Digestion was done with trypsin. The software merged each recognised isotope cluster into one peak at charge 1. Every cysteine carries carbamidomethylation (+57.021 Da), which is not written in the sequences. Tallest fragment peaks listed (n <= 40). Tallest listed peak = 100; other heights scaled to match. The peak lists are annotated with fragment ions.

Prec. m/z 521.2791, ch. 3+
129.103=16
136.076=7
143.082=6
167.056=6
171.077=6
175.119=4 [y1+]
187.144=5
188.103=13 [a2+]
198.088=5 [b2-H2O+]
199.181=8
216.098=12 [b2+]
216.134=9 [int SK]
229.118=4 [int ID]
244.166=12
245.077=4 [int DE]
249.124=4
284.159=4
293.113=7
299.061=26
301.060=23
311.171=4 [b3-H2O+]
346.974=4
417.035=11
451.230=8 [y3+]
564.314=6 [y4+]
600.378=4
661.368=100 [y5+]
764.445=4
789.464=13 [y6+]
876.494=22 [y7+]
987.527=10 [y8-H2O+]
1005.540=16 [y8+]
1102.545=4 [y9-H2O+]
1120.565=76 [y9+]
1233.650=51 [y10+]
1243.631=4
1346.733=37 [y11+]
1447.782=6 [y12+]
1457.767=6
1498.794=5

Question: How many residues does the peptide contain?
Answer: It has 13 residues.

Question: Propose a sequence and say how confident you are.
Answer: NTLIDESKPLFER - 0.99